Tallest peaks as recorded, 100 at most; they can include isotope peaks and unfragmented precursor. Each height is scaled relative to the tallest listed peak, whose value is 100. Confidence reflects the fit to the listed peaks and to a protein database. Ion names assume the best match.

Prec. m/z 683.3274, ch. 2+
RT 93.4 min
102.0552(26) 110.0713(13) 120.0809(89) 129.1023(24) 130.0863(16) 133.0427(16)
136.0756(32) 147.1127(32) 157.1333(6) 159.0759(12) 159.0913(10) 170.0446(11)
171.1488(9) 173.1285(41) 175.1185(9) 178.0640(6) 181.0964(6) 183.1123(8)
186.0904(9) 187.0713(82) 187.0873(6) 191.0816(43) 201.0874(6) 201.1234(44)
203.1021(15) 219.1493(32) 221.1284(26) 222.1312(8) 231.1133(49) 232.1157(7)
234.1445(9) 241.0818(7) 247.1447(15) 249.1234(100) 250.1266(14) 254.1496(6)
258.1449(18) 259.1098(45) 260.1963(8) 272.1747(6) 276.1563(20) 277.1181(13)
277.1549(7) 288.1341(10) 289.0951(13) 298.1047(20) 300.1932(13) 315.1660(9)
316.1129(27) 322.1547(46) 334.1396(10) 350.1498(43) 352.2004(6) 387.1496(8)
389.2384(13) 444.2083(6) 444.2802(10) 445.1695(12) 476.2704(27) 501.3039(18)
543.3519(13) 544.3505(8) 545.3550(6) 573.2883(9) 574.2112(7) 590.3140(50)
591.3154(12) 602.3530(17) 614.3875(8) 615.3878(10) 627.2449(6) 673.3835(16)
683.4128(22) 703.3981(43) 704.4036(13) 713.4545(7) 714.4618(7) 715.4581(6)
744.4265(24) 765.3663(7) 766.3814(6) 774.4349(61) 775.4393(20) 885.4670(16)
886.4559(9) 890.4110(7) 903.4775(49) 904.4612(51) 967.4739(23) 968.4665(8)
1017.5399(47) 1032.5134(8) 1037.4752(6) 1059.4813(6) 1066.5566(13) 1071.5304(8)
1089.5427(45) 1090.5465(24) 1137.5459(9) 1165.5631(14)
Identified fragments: 249.1234 -> a2+, 120.0809 -> immonium F, 774.4349 -> y7+, 590.3140 -> y5+, 903.4775 -> y8+, 259.1098 -> b2-H2O+, 1089.5427 -> y10+, 703.3981 -> y6+, 147.1127 -> y1+, 316.1129 -> internal-GEE, 476.2704 -> y4+, 102.0552 -> a1+, 129.1023 -> y1-H2O+, 1090.5465 -> y10+ 13C, 276.1563 -> y2+, 298.1047 -> internal-GEE-H2O, 775.4393 -> y7+ 13C, 258.1449 -> y2-H2O+, 130.0863 -> y1-NH3+, 885.4670 -> y8-H2O+, 250.1266 -> a2+ 13C, 704.4036 -> y6+ 13C, 389.2384 -> y3+, 277.1181 -> b2+, 591.3154 -> y5+ 13C, 445.1695 -> b4-H2O+, 334.1396 -> b3+, 886.4559 -> y8-NH3+, 315.1660 -> internal-LNS, 573.2883 -> y5-NH3+, 1032.5134 -> y9+, 387.1496 -> internal-GEEA, 1071.5304 -> y10-H2O+, 574.2112 -> b5-H2O+, 352.2004 -> y6++, 444.2083 -> internal-NSLE
Possible peptides: {"EFGEEALNSLEK": "99%"}
Modified residues: none | Mass error: -4.2 ppm | Bonds covered: 10 of 11 | Protein: Nudix hydrolase domain-containing protein (DPMN_008342, A0A9D4MZ36) | Precursor neutral mass: 1364.640 Da
Further peaks fit a co-eluting peptide: YWLC[Carbamidomethyl]AATGPSIK (2+), giving 260.1963 -> y2+, 350.1498 -> b2+, 444.2802 -> y4+, 501.3039 -> y5+, 602.3530 -> y6+, 673.3835 -> y7+, 744.4265 -> y8+, 904.4612 -> y9+, 1017.5399 -> y10+

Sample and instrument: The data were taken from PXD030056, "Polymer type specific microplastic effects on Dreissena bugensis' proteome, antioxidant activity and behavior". The material is from Dreissena rostriformis bugensis. Sample details: material: digestive gland. Digest: trypsin. Data acquired on Q Exactive HF-X.